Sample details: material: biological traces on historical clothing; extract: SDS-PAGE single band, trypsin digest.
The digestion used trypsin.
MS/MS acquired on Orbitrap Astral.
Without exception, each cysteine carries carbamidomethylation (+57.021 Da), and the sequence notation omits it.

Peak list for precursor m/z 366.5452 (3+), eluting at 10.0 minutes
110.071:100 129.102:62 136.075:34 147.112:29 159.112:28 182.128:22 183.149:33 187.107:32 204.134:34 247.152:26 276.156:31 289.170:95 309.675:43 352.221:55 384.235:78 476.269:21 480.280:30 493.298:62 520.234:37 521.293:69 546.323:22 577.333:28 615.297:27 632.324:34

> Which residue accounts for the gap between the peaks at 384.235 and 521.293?
Gap: 137.058 | Match: histidine (H) | Residue mass: 137.059

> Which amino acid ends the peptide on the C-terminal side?
Lysine, symbol K.

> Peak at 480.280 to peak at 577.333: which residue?
That is a gap of 97.053, so it matches proline (P) (residue mass 97.053).

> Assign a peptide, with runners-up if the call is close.
RVQHPLYGK, 99%

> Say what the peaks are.
  147.112 y1 +K
  204.134 y2 +G
  480.280 y4 +LY
  577.333 y5 +P
  289.170 y5^2
  384.235 b3 +RVQ
  521.293 b4 +H
  309.675 b5^2 +P
  129.102 y1-18
  187.107 y2-17
  493.298 a4
  110.071 Imm-H
  136.075 Imm-Y

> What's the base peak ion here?
The signal at m/z 110.071 is annotated Imm-H: the immonium ion of histidine.

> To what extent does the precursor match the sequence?
Expected m/z 366.5453; deviation -0.4 ppm.

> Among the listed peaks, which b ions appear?
b3, b4 and b5.